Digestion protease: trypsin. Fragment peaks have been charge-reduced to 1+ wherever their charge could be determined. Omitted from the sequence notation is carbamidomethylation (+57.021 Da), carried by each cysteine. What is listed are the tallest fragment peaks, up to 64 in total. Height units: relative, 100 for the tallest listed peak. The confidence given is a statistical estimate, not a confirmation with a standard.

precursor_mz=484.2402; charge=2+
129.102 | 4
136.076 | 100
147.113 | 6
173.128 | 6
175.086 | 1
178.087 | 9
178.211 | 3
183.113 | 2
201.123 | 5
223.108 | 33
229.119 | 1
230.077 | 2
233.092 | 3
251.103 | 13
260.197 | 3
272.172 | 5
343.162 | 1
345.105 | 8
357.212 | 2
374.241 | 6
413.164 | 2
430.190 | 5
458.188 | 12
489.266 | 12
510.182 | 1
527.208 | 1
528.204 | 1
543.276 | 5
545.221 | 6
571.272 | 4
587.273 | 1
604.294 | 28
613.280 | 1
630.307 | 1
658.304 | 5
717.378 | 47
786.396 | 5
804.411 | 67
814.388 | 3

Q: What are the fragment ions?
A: 147.113 = y1 +K; 260.197 = y2 +I; 374.241 = y3 +N; 489.266 = y4 +D; 604.294 = y5 +D; 717.378 = y6 +L; 804.411 = y7 +S; 251.103 = b2 +YS; 129.102 = y1-H2O; 357.212 = y3-NH3; 587.273 = y5-NH3; 786.396 = y7-H2O; 233.092 = b2-H2O; 223.108 = a2; 173.128 = internal SL-CO; 183.113 = internal SL-H2O; 201.123 = internal SL; 229.119 = internal LD; 230.077 = internal DN; 343.162 = internal DNI; 345.105 = internal DDN; 458.188 = internal LDDN; 136.076 = imm Y

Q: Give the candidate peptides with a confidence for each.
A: YSLDDNIK 99%

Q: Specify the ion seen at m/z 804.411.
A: m/z 804.411 is assigned as y7, that is, the last 7 residues (SLDDNIK), charge 1+.

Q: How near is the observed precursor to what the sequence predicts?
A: Taking 484.2402 as the calculated m/z, the error equals 0.0 ppm.

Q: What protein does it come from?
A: Endophilin-A (SFRICE_027060, A0A2H1WMY0, Spodoptera frugiperda), residues 115 to 122; it is shared, with other genes numbering 2.

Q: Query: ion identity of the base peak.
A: The ion at m/z 136.076 is imm Y, corresponding to the immonium ion of tyrosine.